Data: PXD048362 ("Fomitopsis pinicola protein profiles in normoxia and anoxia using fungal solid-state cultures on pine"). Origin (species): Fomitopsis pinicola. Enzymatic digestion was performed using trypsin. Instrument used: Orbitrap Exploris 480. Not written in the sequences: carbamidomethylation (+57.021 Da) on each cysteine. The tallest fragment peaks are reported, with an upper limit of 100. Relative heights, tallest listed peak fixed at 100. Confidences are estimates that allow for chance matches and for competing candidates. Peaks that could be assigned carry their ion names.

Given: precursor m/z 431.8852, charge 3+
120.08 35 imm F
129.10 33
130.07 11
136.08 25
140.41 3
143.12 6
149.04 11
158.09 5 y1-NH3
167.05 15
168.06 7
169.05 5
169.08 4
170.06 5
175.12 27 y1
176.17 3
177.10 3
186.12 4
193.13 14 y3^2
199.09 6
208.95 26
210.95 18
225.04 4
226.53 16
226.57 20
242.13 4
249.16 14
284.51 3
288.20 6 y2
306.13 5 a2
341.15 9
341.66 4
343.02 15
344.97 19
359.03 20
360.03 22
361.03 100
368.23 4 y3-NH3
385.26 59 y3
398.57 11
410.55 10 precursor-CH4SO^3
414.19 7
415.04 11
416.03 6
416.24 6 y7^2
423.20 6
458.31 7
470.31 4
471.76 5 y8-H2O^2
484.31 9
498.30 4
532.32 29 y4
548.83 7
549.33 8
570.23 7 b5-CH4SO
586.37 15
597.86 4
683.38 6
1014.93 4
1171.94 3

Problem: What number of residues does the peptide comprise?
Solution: Residue count: 10.

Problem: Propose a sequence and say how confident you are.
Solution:
1) M(ox)WENGKFPIR [very strong]